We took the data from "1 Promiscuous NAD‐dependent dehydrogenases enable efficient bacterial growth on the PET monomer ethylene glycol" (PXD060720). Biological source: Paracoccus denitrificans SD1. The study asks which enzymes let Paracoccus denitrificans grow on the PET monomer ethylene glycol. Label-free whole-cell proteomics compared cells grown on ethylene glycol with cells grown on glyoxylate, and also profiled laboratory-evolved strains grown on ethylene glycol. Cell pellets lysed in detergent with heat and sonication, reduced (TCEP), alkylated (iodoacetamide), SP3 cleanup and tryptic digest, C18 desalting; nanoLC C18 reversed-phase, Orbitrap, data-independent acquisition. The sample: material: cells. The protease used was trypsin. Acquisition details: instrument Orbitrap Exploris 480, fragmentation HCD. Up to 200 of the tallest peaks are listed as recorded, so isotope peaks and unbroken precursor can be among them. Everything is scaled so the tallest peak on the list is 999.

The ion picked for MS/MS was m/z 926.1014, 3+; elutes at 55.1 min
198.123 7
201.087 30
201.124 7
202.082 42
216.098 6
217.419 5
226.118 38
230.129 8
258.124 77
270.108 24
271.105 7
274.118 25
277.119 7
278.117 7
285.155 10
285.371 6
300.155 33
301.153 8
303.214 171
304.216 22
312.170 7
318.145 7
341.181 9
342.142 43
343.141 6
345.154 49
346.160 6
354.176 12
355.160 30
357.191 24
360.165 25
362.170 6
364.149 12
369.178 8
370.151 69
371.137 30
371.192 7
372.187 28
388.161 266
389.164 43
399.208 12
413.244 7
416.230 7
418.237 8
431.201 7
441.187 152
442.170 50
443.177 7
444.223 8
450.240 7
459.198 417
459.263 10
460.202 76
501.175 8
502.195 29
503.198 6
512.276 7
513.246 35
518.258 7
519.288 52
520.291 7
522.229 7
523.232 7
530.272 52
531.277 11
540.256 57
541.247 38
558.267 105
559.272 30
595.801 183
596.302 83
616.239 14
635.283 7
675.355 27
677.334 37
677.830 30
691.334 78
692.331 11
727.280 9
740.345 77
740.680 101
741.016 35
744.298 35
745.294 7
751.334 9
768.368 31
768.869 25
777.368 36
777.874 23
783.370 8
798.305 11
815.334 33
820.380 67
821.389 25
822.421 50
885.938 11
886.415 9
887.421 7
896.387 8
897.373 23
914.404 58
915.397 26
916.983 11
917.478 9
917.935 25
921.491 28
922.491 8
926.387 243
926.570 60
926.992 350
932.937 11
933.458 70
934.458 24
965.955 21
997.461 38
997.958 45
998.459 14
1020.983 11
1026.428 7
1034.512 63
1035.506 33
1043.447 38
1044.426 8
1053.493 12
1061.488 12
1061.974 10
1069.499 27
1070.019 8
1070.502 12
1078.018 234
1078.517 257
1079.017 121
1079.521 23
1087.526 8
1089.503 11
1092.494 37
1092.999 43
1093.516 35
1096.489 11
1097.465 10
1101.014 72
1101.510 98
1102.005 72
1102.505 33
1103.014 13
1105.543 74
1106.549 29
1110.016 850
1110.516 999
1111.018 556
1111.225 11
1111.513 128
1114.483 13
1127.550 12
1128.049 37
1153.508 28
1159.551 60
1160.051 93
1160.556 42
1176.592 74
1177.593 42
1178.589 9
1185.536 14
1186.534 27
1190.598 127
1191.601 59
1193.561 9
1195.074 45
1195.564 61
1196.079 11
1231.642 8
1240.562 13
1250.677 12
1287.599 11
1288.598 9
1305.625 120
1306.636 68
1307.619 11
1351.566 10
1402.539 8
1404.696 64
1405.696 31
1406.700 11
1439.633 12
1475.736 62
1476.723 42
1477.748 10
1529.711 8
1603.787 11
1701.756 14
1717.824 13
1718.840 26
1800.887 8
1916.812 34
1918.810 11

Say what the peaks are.
303.214: y2 | 418.237: y3 | 519.288: y4 | 691.334: y6 | 820.380: y7 | 933.458: y8 | 1034.512: y9 | 1105.543: y10 | 1176.592: y11 | 1305.625: y12 | 1404.696: y13 | 1475.736: y14 | 1603.787: y15 | 1717.824: y16 | 932.937: y17^2+ | 997.461: y18^2+ | 1061.488: y19^2+ | 1110.016: y20^2+ | 1159.551: y21^2+ | 1195.074: y22^2+ | 202.082: b2 | 388.161: b3 | 459.198: b4 | 558.267: b5 | 783.370: b7 | 1087.526: y10-H2O | 1078.018: y20-CH4SO^2+ | 1101.014: y20-H2O^2+ | 1127.550: y21-CH4SO^2+ | 370.151: b3-H2O | 371.137: b3-NH3 | 441.187: b4-H2O | 442.170: b4-NH3 | 540.256: b5-H2O | 360.165: a3 | 431.201: a4 | 530.272: a5 | 198.123: internal PQ-CO | 201.087: internal EA | 226.118: internal PQ | 230.129: internal WA-CO | 258.124: internal WA | 274.118: internal SW | 300.155: internal AVE | 345.154: internal SWA | 355.160: internal PQE | 357.191: internal WAV | 371.192: internal AVEA | 444.223: internal SWAV | 460.202: internal DTDK | 502.195: internal PQEM[Oxidation] | 616.239: internal PQEM[Oxidation]N | 744.298: internal PQEM[Oxidation]NQ | 304.216: y2 13C | 346.160: internal SWA 13C | 389.164: b3 13C | 443.177: b4-NH3 13C | 503.198: internal PQEM[Oxidation] 13C | 520.291: y4 13C | 531.277: a5 13C | 559.272: b5 13C | 692.331: y6 13C | 821.389: y7 13C | 934.458: y8 13C | 997.958: y18^2+ 13C | 998.459: y18^2+ 13C2 | 1078.517: y20-CH4SO^2+ 13C | 1079.017: y20-CH4SO^2+ 13C2 | 1079.521: y20-CH4SO^2+ 13C3 | 1101.510: y20-H2O^2+ 13C | 1102.005: y20-H2O^2+ 13C2 | 1102.505: y20-H2O^2+ 13C3 | 1106.549: y10 13C | 1110.516: y20^2+ 13C | 1111.018: y20^2+ 13C2 | 1111.513: y20^2+ 13C3 | 1160.051: y21^2+ 13C | 1160.556: y21^2+ 13C2 | 1177.593: y11 13C | 1178.589: y11 13C2 | 1306.636: y12 13C | 1405.696: y13 13C | 1406.700: y13 13C2

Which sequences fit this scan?
NSWAVPQEM[Oxidation]NQAVEAATLEGDTDKR (confident)

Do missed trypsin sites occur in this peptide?
1 left uncut: after K24.

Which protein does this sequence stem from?
Extracellular solute-binding protein, family 5 (Pden_1248, A1B1F9), residues 460 to 484.

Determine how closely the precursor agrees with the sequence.
The deviation from the calculated m/z of 926.0996 is +1.9 ppm.

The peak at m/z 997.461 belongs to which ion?
The signal at m/z 997.461 corresponds to y18^2+, namely the last 18 residues (EMNQAVEAATLEGDTDKR), charge 2+.